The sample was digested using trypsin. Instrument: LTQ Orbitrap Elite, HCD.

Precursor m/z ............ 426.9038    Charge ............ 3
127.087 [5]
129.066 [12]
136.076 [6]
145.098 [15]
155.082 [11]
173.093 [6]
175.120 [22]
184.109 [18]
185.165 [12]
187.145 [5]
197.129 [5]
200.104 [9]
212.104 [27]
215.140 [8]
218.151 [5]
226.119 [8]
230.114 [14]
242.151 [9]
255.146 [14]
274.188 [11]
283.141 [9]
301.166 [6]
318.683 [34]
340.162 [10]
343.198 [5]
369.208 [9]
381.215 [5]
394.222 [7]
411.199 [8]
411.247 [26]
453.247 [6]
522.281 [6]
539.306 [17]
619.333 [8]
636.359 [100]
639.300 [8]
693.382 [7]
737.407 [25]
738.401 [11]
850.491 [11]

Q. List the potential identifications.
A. AGTAGALTPQHVR
Estimated probability: 99%
Alternative assignments: nothing close

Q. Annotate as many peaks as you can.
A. b2 = 129.066 | int TA-CO = 145.098 | int TA-H2O = 155.082 | int TA = 173.093 | y1 = 175.120 | int LT-CO = 187.145 | int LT-H2O = 197.129 | int AGA = 200.104 | b3-H2O = 212.104 | int LT = 215.140 | int PQ = 226.119 | b3 = 230.114 | int GAL = 242.151 | y2 = 274.188 | b4-H2O = 283.141 | y5++ = 318.683 | b5-H2O = 340.162 | int GALT = 343.198 | y6++ = 369.208 | y3-NH3 = 394.222 | b6-H2O = 411.199 | y3 = 411.247 | y4-NH3 = 522.281 | y4 = 539.306 | y5-NH3 = 619.333 | y5 = 636.359 | y6 = 737.407 | y7 = 850.491